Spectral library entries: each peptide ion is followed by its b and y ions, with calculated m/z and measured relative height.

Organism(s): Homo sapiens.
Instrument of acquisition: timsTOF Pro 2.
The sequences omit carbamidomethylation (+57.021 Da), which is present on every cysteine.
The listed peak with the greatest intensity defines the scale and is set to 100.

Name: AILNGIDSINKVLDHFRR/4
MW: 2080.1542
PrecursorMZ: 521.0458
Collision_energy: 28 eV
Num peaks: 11
308.1773 48 y4 2+
471.7670 9 y7 2+
535.8145 22 y8 2+
592.8360 38 y9 2+
615.3474 25 y4
649.3780 22 y10 2+
692.8940 100 y11 2+
750.4075 18 y12 2+
835.4603 18 y14 2+
892.4818 8 y15 2+
942.5268 16 y7

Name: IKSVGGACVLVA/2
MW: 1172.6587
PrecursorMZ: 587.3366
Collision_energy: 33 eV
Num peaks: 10
329.2183 12 b3
428.2867 66 b4
485.3082 35 b5
542.3297 41 b6
561.3065 23 y5
613.3668 21 b7
773.3975 39 b8
845.4550 10 y9
872.4658 100 b9
985.5499 63 b10

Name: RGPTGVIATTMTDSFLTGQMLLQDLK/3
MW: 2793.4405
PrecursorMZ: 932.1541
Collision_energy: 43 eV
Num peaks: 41
260.1969 24 y2
341.2057 98 b7 2+
375.2238 18 y3
376.7243 53 b8 2+
427.2481 47 b9 2+
469.2518 35 b5
477.7720 27 b10 2+
494.7784 40 y8 2+
503.2824 43 y4
543.2922 8 b11 2+
568.3202 40 b6
573.8130 31 y10 2+
593.8161 50 b12 2+
616.3665 37 y5
651.3295 63 b13 2+
681.4042 35 b7
694.8456 27 b14 2+
729.4505 19 y6
747.4053 32 y13 2+
752.4413 49 b8
824.9218 8 b16 2+
853.4890 31 b9
860.4910 56 y7
875.4456 37 b17 2+
903.9564 20 b18 2+
954.5367 29 b10
967.9857 38 b19 2+
988.5496 34 y8
1045.5710 49 y9
1085.5771 29 b11
1090.0480 8 b21 2+
1146.5900 9 b22 2+
1146.6188 100 y10
1186.6249 19 b12
1210.6193 18 b23 2+
1259.7028 40 y11
1301.6519 8 b13
1388.6838 22 b14
1535.7522 29 b15
1608.8302 18 y14
1648.8363 27 b16

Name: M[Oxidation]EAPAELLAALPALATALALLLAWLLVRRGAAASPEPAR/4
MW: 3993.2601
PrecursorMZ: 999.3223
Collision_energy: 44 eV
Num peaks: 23
277.0853 100 b2
348.1224 69 b3
445.1751 69 b4
516.2123 22 b5
569.3042 27 y5
645.2549 19 b6
727.3734 21 y7
758.3389 23 b7
782.4575 11 y15 2+
871.4230 20 b8
942.4601 36 b9
1013.4972 26 b10
1080.6418 54 y20 2+
1126.5813 29 b11
1208.2209 30 y23 2+
1294.2634 44 y25 2+
1386.3240 19 y27 2+
1434.8503 68 y28 2+
1491.3923 10 y29 2+
1526.9109 9 y30 2+
1562.4294 52 y31 2+
1563.4172 10 b30 2+
1618.9716 38 y32 2+

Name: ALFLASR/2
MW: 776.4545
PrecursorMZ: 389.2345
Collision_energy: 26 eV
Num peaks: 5
332.1969 56 b3
333.1881 49 y3
446.2722 86 y4
593.3406 100 y5
706.4246 46 y6

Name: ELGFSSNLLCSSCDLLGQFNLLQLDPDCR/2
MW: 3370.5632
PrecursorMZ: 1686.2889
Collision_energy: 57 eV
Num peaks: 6
547.2293 61 y4
662.2562 28 y5
903.3989 100 y7
1016.4830 89 y8
1129.5670 24 y9
1688.8424 22 y14

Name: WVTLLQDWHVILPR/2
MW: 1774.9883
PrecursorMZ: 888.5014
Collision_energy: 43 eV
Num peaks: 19
286.1550 36 b2
385.2558 47 y3
387.2027 52 b3
498.3398 41 y4
500.2867 30 b4
597.4083 100 y5
613.3708 42 b5
734.4672 86 y6
741.4294 32 b6
920.5465 14 y7
1035.5735 59 y8
1163.6320 78 y9
1179.5946 32 b9
1276.7161 85 y10
1278.6630 84 b10
1389.8002 49 y11
1391.7471 34 b11
1490.8478 14 y12
1504.8311 53 b12

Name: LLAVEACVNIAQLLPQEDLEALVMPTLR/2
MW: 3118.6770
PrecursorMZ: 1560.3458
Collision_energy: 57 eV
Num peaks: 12
486.3035 100 y4
617.3439 59 y5
716.4124 19 y6
829.4964 34 y7
856.4597 41 b8
900.5335 41 y8
1083.5867 37 b10
1142.6602 90 y10
1154.6238 19 b11
1395.7665 51 b13
1508.8505 34 b14
1611.8411 73 y14

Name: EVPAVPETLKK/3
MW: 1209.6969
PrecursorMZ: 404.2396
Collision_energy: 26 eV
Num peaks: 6
275.2078 90 y2
358.2211 53 y6 2+
388.2918 18 y3
489.3395 65 y4
618.3821 19 y5
715.4349 100 y6

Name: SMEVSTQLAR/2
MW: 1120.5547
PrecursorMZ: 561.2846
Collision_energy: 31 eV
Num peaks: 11
219.0798 23 b2
246.1561 32 y2
348.1224 6 b3
359.2401 21 y3
487.2987 27 y4
534.2228 13 b5
588.3464 29 y5
635.2705 11 b6
675.3784 100 y6
774.4468 51 y7
903.4894 64 y8

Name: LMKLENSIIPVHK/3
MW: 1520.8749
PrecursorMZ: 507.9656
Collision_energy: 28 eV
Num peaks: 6
284.1717 100 y2
480.2929 33 y4
593.3770 62 y5
615.3535 18 b5
729.3964 44 b6
816.4284 72 b7

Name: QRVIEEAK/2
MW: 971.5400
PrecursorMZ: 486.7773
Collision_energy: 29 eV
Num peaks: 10
285.1670 28 b2
347.1925 33 y3
384.2354 49 b3
476.2351 57 y4
497.3195 47 b4
589.3192 69 y5
626.3621 16 b5
755.4046 100 b6
826.4418 72 b7
844.4887 43 y7

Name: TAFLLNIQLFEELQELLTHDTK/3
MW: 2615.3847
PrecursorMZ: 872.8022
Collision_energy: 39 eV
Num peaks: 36
248.1605 18 y2
320.1605 96 b3
363.1874 37 y3
433.2445 51 b4
500.2463 75 y4
542.7853 9 y9 2+
546.3286 15 b5
599.3273 14 y10 2+
601.2940 59 y5
660.3715 6 b6
663.8486 6 y11 2+
714.3781 34 y6
728.3699 2 y12 2+
773.4556 16 b7
801.9041 16 y13 2+
827.4622 16 y7
858.4462 16 y14 2+
901.5142 12 b8
922.4755 46 y15 2+
956.5048 19 y8
979.0175 29 y16 2+
1014.5983 2 b9
1036.0389 60 y17 2+
1084.5634 27 y9
1092.5809 100 y18 2+
1149.1230 74 y19 2+
1161.6666 5 b10
1185.1230 7 b20 2+
1197.6473 16 y10
1222.6572 27 y20 2+
1258.1758 9 y21 2+
1290.7092 9 b11
1326.6899 16 y11
1419.7518 6 b12
1455.7325 13 y12
1602.8010 17 y13